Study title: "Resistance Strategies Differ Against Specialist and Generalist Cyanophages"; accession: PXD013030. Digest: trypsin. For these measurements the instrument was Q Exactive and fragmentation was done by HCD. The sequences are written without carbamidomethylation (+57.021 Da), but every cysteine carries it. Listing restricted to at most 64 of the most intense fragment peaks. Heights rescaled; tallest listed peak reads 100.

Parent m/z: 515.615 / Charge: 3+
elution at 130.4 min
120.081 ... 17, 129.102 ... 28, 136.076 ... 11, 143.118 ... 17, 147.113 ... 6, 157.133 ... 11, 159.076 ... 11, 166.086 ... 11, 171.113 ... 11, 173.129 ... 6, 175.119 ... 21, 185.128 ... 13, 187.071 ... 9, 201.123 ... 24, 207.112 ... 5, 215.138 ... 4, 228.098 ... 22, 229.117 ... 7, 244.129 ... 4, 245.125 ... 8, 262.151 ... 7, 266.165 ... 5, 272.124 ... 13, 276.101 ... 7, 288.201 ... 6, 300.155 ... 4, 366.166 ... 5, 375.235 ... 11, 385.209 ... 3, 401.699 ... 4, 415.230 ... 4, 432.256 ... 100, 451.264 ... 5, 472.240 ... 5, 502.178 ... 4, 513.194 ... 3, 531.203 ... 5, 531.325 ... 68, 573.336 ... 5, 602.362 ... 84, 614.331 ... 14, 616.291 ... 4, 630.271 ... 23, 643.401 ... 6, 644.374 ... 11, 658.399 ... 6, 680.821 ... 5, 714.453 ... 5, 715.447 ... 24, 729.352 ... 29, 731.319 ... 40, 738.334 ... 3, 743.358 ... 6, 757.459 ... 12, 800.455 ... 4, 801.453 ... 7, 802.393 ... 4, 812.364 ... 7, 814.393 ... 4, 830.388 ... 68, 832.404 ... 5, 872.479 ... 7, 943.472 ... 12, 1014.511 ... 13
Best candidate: SLKGDDDVLAVGLSR
Est. probability: 0.99
Runners-up: none close
Modified residues: none | Chemical formula: C65H113N19O24 | Calculated mass: 1543.8206 Da | Neutral mass: 1543.823 Da | Residues the ladder does not order: S1-L2, K3-D6
Fragment assignments: 143.118 int. AV-CO | 157.133 int. LA-CO | 171.113 int. AV | 173.129 a2 | 175.119 y1 | 185.128 int. LA | 201.123 b2 | 245.125 y2-NH3 | 262.151 y2 | 266.165 y5^2 | 366.166 b7^2 | 375.235 y3 | 415.230 y4-NH3 | 432.256 y4 | 472.240 b9^2 | 531.325 y5 | 602.362 y6 | 616.291 b6 | 715.447 y7 | 731.319 b7 | 802.393 a8 | 830.388 b8 | 943.472 b9 | 1014.511 b10